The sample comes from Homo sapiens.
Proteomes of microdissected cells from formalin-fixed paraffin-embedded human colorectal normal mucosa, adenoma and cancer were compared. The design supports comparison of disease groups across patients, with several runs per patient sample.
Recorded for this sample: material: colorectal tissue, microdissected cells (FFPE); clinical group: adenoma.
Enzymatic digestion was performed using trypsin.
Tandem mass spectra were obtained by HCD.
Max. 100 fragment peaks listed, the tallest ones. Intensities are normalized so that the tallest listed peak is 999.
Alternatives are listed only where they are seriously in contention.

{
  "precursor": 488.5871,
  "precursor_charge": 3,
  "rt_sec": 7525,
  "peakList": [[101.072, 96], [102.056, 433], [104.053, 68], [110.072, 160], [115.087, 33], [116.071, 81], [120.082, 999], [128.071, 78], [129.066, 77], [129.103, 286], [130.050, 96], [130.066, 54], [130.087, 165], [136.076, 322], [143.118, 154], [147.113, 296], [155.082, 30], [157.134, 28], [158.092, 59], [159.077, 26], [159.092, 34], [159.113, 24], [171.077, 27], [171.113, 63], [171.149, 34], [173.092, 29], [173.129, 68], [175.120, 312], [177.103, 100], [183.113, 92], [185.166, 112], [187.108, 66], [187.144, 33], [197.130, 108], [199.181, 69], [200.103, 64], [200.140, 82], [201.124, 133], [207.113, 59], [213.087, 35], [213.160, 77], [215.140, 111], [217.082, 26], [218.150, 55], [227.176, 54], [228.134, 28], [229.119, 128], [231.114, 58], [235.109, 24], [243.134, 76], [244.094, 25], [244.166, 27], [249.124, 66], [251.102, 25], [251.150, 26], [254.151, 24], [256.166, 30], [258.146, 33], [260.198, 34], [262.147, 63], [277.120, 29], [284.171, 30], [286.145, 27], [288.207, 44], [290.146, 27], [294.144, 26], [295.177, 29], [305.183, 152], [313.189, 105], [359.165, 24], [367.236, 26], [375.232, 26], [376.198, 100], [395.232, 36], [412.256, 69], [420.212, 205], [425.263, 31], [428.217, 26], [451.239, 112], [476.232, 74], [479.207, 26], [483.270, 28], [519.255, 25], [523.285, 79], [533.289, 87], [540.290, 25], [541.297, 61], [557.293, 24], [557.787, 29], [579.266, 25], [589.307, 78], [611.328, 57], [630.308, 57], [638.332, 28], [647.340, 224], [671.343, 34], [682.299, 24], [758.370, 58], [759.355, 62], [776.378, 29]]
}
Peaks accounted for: y1 = 147.113, y2 = 218.150, y3 = 305.183, y4 = 420.212, y5 = 533.289, y6 = 647.340, y7 = 776.378, b2 = 200.103, b3 = 313.189, b4 = 412.256, b5 = 541.297, y1-H2O = 129.103, y1-NH3 = 130.087, y2-H2O = 200.140, y2-NH3 = 201.124, y5-H2O 2+ = 258.146, y6-NH3 = 630.308, y7-H2O = 758.370, y7-NH3 = 759.355, b3-H2O = 295.177, b4-NH3 = 395.232, b5-H2O = 523.285, b6-NH3 = 671.343, a1 = 101.072, imm. E = 102.056, imm. F = 120.082
Suggested sequence: QALVEFENIDSAK
Match confidence: 0.99
Also possible: none in contention
Modified residues: none | Molecular formula: C64H102N16O23 | Theoretical neutral mass: 1462.7304 Da | Backbone bonds with an ion: 11 of 12 | Source protein: Heterogeneous nuclear ribonucleoprotein L-like (HNRNPLL, Q8WVV9) | Position in protein: 113-125 | Order not shown by the fragments: Q1-A2